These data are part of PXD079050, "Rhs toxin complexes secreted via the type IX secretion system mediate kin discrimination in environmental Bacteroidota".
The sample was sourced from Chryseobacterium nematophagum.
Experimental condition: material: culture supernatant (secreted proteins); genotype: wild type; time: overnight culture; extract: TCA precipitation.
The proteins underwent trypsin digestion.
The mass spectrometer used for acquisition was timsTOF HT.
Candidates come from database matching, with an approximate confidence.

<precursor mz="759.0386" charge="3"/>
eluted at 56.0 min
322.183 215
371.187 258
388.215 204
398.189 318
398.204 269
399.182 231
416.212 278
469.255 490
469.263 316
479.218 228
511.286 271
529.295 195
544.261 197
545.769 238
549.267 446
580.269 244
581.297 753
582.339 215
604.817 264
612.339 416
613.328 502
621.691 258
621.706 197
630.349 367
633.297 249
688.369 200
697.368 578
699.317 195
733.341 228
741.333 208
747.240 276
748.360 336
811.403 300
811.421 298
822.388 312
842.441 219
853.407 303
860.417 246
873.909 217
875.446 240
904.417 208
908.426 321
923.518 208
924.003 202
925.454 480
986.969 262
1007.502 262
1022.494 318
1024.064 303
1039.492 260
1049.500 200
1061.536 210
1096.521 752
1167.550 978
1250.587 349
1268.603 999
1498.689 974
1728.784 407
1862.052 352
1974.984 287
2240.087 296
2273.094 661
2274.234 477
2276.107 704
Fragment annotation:
y2	322.183
y3	469.255
y4	582.339
y5	697.368
y6	811.403
y7	925.454
y8	1039.492
y9	1096.521
y10	1167.550
y11	1268.603
y12^2	699.317
y13	1498.689
y15^2	873.909
b4	416.212
b5	529.295
b6	630.349
b9	1007.502
y7-NH3	908.426
y11-H2O	1250.587
y13-NH3^2	741.333
y15-H2O	1728.784
b4-H2O	398.204
b4-NH3	399.182
b5-H2O	511.286
b6-H2O	612.339
b6-NH3	613.328
a4	388.215
Interpretation: TNSIITFTETAGNNNDIFFR 99%
PTMs: none
Formula: C100H151N27O34
Calculated mass: 2274.0917 Da
Explained intensity: 49%
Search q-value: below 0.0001
From protein: Peptidase M12A domain-containing protein (D1632_10425, A0A3M7LB54)
Location: 138-157
Observed mass: 2274.094 Da